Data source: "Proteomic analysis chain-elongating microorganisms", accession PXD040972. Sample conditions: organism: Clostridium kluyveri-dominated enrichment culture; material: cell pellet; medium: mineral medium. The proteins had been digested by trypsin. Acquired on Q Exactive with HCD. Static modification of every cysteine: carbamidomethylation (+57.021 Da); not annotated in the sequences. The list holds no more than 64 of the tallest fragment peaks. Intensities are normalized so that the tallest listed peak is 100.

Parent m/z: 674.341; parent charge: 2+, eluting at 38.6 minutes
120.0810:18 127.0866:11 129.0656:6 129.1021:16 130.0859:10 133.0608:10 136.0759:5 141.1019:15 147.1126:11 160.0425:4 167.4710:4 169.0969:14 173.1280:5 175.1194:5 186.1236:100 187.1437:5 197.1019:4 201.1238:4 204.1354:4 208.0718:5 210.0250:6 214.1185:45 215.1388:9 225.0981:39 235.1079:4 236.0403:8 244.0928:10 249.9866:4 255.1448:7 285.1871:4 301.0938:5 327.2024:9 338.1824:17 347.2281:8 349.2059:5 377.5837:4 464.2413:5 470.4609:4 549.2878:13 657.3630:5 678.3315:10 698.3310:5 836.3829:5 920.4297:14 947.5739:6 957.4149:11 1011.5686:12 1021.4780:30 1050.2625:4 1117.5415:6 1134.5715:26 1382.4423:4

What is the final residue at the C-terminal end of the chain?
It is lysine (K).

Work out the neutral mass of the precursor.
From (m/z − 1.00728) × 2 we get 1346.667 Da.

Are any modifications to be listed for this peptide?
No, nothing to report.

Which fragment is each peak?
y1 +K (147.11); y3 +SI (347.23); y5 +SD (549.29); y6 +E (678.33); y8 +NQ (920.43); y9 +T (1021.48); y10 +I (1134.57); b2 +NV (214.12); b3 +I (327.20); y1-H2O (129.10); y1-NH3 (130.09); y10-NH3 (1117.54); a2 (186.12); internal SI-CO (173.13); internal IT-CO (187.14); internal SI (201.12); internal IT (215.14)

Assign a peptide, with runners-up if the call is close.
NVITNQESDSIK
How sure: 0.99
Alternatives: nothing close